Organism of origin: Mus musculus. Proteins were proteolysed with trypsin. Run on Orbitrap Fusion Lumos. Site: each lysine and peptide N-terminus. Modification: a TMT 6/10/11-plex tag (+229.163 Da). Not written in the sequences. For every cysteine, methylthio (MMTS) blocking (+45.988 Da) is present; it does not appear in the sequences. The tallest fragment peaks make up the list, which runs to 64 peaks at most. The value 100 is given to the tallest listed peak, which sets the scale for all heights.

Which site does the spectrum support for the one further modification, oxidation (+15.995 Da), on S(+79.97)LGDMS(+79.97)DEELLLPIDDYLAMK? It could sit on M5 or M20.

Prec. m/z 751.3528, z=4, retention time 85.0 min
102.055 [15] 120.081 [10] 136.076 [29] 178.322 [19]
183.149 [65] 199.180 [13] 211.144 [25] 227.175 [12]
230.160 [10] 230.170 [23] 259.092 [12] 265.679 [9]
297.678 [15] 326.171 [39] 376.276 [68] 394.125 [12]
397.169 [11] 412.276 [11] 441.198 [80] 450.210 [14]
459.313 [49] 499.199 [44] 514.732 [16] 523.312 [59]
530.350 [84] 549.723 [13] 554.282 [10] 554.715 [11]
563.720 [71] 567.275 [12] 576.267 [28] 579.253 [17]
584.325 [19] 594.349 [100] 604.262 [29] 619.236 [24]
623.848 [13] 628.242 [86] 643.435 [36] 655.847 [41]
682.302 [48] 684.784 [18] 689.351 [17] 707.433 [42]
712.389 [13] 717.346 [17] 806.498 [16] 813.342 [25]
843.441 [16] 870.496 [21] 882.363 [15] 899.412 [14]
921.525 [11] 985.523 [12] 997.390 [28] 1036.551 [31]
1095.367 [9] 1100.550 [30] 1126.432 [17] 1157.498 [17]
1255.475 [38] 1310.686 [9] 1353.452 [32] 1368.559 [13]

The modified site is M20, giving S(+79.97)LGDMS(+79.97)DEELLLPIDDYLAM(+15.99)K. The assignment to M20 agrees with y2 at 523.312, y3 at 594.349 and y4 at 707.433, while the assignment to M5 does not.

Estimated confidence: high
Ions assigned: 102.06 [immonium E] | 136.08 [immonium Y] | 183.15 [LP-CO internal] | 199.18 [LL-CO internal] | 211.14 [LP internal] | 227.18 [LL internal] | 230.17 [intact tag] | 259.09 [EE internal] | 265.68 [y3-CH4SO++] | 297.68 [y3++] | 326.17 [PID internal] | 376.28 [y1] | 394.13 [DDY internal] | 397.17 [b1] | 412.28 [b2-H3PO4] | 441.20 [PIDD internal] | 459.31 [y2-CH4SO] | 523.31 [y2] | 530.35 [y3-CH4SO] | 567.28 [b3] | 584.33 [b4-H3PO4] | 594.35 [y3] | 604.26 [PIDDY internal] | 623.85 [y9-CH4SO++] | 643.44 [y4-CH4SO] | 655.85 [y9++] | 682.30 [b4] | 707.43 [y4] | 712.39 [y10++] | 717.35 [PIDDYL internal] | 806.50 [y5-CH4SO] | 813.34 [b5] | 870.50 [y5] | 882.36 [b6-H3PO4] | 921.53 [y6-CH4SO] | 985.52 [y6] | 997.39 [b7-H3PO4] | 1036.55 [y7-CH4SO] | 1095.37 [b7] | 1100.55 [y7] | 1126.43 [b8-H3PO4] | 1255.48 [b9-H3PO4] | 1310.69 [y9] | 1353.45 [b9] | 1368.56 [b10-H3PO4]